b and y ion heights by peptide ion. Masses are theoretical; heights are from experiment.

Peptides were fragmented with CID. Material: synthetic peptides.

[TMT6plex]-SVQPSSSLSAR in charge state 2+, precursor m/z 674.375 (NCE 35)
246.156  1 y2
317.202  23 b1
333.188  2 y3
416.271  28 b2
446.272  3 y4
516.278  14 y10 2+
533.304  3 y5
544.329  82 b3
620.336  5 y6
641.382  4 b4
707.368  4 y7
728.414  8 b5
804.421  100 y8
815.446  7 b6
902.478  11 b7
932.480  35 y9
1015.562  13 b8
1031.548  26 y10
1102.594  10 b9
1173.631  12 b10

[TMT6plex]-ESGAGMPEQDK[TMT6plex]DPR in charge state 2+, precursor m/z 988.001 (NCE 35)
359.213  1 b1
446.245  2 b2
503.266  1 b3
574.303  2 b4
631.325  6 b5
744.457  12 y4
762.365  8 b6
808.899  4 y13 2+
852.419  6 b12 2+
859.418  2 b7
900.946  1 b13 2+
1116.519  2 b9
1213.637  7 y8
1231.546  19 b10
1344.678  1 y9
1401.699  2 y10
1616.790  2 y13
1703.831  100 b12

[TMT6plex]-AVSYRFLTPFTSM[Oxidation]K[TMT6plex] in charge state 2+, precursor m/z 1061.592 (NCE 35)
376.276  69 y1
400.276  12 b2
487.308  19 b3
523.311  12 y2
528.784  8 y7 2+
584.340  15 b8 2+
585.326  8 y8 2+
610.343  15 y3
650.371  4 b4
658.860  12 y9 2+
706.400  8 b10 2+
711.391  12 y4
736.910  4 y10 2+
800.440  19 b12 2+
806.472  23 b5
818.442  15 y11 2+
858.459  12 y5
861.958  27 y12 2+
873.958  15 b13 2+
911.492  38 y13 2+
953.541  31 b6
955.512  81 y6
1066.625  27 b7
1167.672  100 b8
1169.644  15 y8
1264.725  8 b9
1316.712  19 y9
1411.794  19 b10
1472.813  8 y10
1512.841  23 b11
1599.873  15 b12
1722.909  8 y12
1746.909  19 b13
1821.977  12 y13

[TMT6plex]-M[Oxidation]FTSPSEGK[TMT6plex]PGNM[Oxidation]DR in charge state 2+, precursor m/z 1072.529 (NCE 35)
377.206  8 b1
524.274  8 b2
560.293  3 y8 2+
608.246  3 y5
625.322  16 b3
668.330  3 y10 2+
705.298  78 y6
712.354  30 b4
716.856  5 y11 2+
720.384  5 b9 2+
760.372  11 y12 2+
797.421  3 b11 2+
810.896  5 y13 2+
884.430  19 y14 2+
896.439  8 b6
985.474  59 b14 2+
1025.481  84 b7
1119.578  95 y8
1248.620  8 y9
1335.652  3 y10
1432.705  65 y11
1439.760  100 b9
1519.737  24 y12
1620.785  14 y13
1707.878  3 b12
1767.853  16 y14
1969.940  81 b14

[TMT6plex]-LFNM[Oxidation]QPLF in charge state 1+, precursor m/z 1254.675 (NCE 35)
490.323  13 b2
604.366  33 b3
751.401  21 b4
879.460  100 b5
912.428  10 y7
976.512  6 b6
1089.596  58 b7

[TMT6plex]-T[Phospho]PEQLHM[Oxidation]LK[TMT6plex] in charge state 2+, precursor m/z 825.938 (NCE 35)
376.276  26 y1
411.184  58 b1
443.773  2 y5 2+
489.360  5 y2
572.323  4 y7 2+
581.762  1 b7 2+
620.850  12 y8 2+
636.395  5 y3
637.280  17 b3
638.304  27 b8 2+
765.338  18 b4
773.454  16 y4
878.422  8 b5
886.538  5 y5
1014.597  7 y6
1015.481  9 b6
1143.639  2 y7
1162.516  5 b7
1240.692  100 y8
1275.601  7 b8

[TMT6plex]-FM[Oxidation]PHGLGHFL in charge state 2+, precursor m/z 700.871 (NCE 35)
377.239  3 b1
408.207  2 b5 2+
416.229  5 y3
439.238  4 y8 2+
464.749  4 b6 2+
473.251  9 y4
493.260  5 b7 2+
512.755  4 y9 2+
524.274  8 b2
561.789  66 b8 2+
586.335  6 y5
621.327  46 b3
635.324  100 b9 2+
643.356  28 y6
758.386  15 b4
780.415  1 y7
815.407  4 b5
877.468  8 y8
928.491  13 b6
985.513  11 b7
1024.503  2 y9
1122.572  1 b8

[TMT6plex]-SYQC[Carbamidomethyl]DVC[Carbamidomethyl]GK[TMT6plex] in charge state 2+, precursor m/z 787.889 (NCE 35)
317.202  11 b1
376.276  8 y1
433.297  15 y2
480.266  12 b2
593.328  32 y3
608.324  21 b3
692.396  90 y4
768.355  7 b4
807.423  14 y5
883.382  100 b5
967.454  27 y6
982.450  19 b6
1095.512  13 y7
1142.481  10 b7
1199.502  6 b8
1258.576  15 y8

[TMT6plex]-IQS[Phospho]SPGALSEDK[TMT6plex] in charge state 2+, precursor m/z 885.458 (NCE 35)
343.254  18 b1
376.276  77 y1
471.313  29 b2
474.764  3 y7 2+
491.303  16 y2
523.290  2 y8 2+
620.345  8 y3
707.377  33 y4
714.334  3 y11 2+
725.343  8 b4
820.461  20 y5
822.396  25 b5
891.498  4 y6
948.520  30 y7
950.455  11 b7
1045.573  98 y8
1063.539  13 b8
1132.605  100 y9
1279.613  7 b10
1299.603  9 y10
1394.640  39 b11
1427.662  1 y11

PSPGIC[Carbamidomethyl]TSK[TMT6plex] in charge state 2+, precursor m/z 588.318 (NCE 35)
376.276  5 y1
452.250  2 b5
463.308  4 y2
496.276  100 y7 2+
539.792  10 y8 2+
564.355  7 y3
612.281  1 b6
724.386  11 y4
837.470  1 y5
991.544  2 y7